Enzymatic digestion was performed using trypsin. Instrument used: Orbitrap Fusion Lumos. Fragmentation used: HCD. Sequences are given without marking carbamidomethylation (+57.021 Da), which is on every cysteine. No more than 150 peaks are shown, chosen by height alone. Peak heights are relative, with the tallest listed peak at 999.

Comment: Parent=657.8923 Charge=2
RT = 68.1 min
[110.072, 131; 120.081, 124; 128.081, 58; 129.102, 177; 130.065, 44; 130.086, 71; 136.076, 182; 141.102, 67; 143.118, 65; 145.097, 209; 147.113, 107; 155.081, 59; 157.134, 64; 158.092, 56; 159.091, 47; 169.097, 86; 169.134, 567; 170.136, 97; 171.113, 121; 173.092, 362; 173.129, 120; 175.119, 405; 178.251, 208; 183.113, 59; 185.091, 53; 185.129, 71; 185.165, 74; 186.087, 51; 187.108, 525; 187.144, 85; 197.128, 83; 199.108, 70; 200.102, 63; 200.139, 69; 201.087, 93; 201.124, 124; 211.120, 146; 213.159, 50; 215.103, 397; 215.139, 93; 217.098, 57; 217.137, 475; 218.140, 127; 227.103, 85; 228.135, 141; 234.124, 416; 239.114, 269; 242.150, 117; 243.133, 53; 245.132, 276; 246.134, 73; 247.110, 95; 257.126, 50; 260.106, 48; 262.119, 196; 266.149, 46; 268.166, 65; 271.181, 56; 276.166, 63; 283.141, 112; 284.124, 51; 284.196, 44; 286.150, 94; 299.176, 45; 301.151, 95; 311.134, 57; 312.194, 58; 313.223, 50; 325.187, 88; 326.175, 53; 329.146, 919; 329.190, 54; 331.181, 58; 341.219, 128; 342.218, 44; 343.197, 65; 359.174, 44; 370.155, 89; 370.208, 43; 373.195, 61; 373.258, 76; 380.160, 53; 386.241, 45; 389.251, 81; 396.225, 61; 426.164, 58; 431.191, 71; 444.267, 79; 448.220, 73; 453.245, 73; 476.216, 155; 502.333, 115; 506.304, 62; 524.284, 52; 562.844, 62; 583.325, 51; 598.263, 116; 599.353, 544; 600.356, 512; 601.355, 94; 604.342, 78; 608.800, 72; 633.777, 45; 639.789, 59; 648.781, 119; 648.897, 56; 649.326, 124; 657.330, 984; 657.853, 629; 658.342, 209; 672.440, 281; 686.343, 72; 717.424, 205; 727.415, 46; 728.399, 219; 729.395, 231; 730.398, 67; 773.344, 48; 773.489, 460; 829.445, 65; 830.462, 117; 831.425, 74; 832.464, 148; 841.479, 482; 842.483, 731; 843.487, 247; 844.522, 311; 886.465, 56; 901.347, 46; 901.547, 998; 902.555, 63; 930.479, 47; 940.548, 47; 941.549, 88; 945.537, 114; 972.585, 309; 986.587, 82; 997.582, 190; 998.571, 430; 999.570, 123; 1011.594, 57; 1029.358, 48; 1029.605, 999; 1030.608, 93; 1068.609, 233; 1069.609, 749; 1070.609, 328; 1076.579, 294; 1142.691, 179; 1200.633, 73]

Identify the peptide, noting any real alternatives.
TALGAGATGLILTR
Posterior probability: 99%
Other candidates: -

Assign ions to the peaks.
* 145.097 = a2
* 155.081 = b2-H2O
* 158.092 = y1-NH3
* 173.092 = b2
* 175.119 = y1
* 186.087 = internal-GAG
* 200.102 = internal-AGA
* 242.150 = internal-ALG
* 257.126 = internal-GAGA
* 268.166 = b3-H2O
* 276.166 = y2
* 284.196 = internal-GLI
* 301.151 = internal-AGAT
* 325.187 = b4-H2O
* 343.197 = b4
* 389.251 = y3
* 396.225 = b5-H2O
* 453.245 = b6-H2O
* 502.333 = y4
* 506.304 = y11-H2O 2+
* 524.284 = b7-H2O
* 562.844 = y12-H2O 2+
* 672.440 = y6
* 773.489 = y7
* 844.522 = y8
* 901.547 = y9
* 902.555 = y9 isotope
* 972.585 = y10
* 1011.594 = y11-H2O
* 1029.605 = y11
* 1030.608 = y11 isotope
* 1142.691 = y12
Another precursor seems to contribute: LMAGVLEPEVVR, 2+, precursor 656.87. Ions: b2 245.132, y3 373.258, y5 599.353, y6 728.399, y7 841.479, y8 940.548, y10 1068.609